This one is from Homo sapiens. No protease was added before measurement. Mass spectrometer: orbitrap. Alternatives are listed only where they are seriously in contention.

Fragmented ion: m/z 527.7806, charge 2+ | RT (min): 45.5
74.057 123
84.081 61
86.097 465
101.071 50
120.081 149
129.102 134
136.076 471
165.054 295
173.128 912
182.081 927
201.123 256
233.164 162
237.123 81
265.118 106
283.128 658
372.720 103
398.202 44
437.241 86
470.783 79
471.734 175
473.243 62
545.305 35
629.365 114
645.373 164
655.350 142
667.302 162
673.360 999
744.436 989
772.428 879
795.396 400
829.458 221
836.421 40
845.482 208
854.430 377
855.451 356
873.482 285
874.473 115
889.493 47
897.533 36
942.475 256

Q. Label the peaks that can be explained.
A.
86.097 → immonium L/I
101.071 → immonium Q
136.076 → immonium Y
173.128 → a2
182.081 → y1
201.123 → b2
265.118 → y2-H2O
283.128 → y2
437.241 → b8++
473.243 → SRTQ internal
545.305 → b5
655.350 → b6-H2O
673.360 → b6
744.436 → a7
772.428 → b7
836.421 → y7-H2O
845.482 → a8
854.430 → y7
873.482 → b8

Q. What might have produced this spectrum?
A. SLSRTQVTY
Certainty: firm

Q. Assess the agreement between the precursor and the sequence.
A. The calculated value is m/z 527.7800, and the resulting error is +1.1 ppm.

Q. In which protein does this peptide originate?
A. Neutral amino acid transporter A (SLC1A4, P43007), residues 66 to 74.

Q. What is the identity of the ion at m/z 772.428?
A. m/z 772.428 represents b7, namely the first 7 residues (SLSRTQV), charge 1+.

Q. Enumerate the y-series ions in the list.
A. y1, y2 and y7.